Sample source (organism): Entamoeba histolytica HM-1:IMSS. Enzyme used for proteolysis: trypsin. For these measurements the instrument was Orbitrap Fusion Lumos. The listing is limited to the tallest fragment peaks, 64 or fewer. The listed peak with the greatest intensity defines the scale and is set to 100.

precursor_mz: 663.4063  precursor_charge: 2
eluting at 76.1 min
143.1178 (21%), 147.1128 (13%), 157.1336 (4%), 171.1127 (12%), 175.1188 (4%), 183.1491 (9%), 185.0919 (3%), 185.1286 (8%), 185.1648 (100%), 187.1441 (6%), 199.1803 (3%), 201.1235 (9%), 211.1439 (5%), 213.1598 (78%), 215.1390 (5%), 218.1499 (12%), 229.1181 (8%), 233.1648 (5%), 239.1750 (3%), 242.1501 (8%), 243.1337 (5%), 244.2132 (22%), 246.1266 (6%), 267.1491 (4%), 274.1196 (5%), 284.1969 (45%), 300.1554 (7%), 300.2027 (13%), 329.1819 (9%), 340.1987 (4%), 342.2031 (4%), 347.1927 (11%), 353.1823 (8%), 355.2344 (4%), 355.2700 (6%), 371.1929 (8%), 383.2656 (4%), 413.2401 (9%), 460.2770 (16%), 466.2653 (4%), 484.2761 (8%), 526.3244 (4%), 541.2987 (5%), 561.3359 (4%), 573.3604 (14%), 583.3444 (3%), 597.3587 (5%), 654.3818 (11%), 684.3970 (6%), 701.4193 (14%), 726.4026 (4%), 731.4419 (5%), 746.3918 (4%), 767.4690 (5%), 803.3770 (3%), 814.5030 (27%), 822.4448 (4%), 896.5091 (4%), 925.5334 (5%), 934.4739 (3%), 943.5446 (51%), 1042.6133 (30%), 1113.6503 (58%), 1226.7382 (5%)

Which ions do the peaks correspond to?
y1 147.1128; y2 218.1499; y3 347.1927; y4 460.2770; y5 573.3604; y6 701.4193; y7 814.5030; y8 943.5446; y9 1042.6133; y10 1113.6503; y11 1226.7382; b2 213.1598; b3 284.1969; b4 383.2656; y2-17 201.1235; y3-18 329.1819; y6-17 684.3970; y8-18 925.5334; a2 185.1648; a4 355.2700; int(AV-28) 143.1178; int(LA-28) 157.1336; int(AV) 171.1127; int(LA) 185.1286; int(EL-28) 215.1390; int(VE) 229.1181; int(LQ) 242.1501; int(EL) 243.1337; int(AVE) 300.1554; int(VEL) 342.2031; int(ELQ-18) 353.1823; int(LQL) 355.2344; int(ELQ) 371.1929; int(LAVE) 413.2401; int(ELQL) 484.2761

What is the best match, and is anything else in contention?
  VLAVELQLLEAK	99%

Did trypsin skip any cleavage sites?
No missed cleavages.